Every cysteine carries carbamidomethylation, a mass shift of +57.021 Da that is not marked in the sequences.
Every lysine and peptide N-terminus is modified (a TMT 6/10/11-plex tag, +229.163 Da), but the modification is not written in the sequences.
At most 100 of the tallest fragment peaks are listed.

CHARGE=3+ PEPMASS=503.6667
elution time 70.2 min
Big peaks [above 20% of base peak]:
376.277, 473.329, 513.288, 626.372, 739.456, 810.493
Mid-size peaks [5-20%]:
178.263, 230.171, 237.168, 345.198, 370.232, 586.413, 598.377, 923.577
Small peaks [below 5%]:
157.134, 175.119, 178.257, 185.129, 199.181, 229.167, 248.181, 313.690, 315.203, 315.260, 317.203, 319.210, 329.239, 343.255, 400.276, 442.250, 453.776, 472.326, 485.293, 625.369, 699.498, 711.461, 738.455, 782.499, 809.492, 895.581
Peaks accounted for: 376.28 [y1 +K] | 473.33 [y2 +P] | 237.17 [y2++] | 586.41 [y3 +I] | 699.50 [y4 +I] | 345.20 [b1 +D] | 442.25 [b2 +P] | 513.29 [b3 +A] | 626.37 [b4 +L] | 739.46 [b5 +L] | 810.49 [b6 +A] | 923.58 [b7 +I] | 317.20 [a1] | 485.29 [a3] | 598.38 [a4] | 711.46 [a5] | 782.50 [a6] | 895.58 [a7] | 157.13 [AL-CO internal] | 185.13 [AL internal] | 230.17 [cleaved tag]
ID: DPALLAIIPK
Probability: 99%
Close rivals: none in contention
PTMs: only the fixed ones
Chemical formula: C66[13C]8H127N13[15N]2O17
Calculated mass: 1507.9743 Da
Error: +2.6 ppm
Bonds covered: 9 of 9
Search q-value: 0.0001
Residues the ladder does not order: none

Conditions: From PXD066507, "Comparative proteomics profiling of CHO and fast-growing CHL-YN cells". Organism of origin: Cricetulus griseus. Experimental condition: tmt channels: CHO-K1-IgG cells, CHL-YN-IgG cells, lung tissue (triplicates); fraction: 24. Enzymatic digestion was performed using trypsin. Data were collected with HCD fragmentation on Orbitrap Fusion Lumos.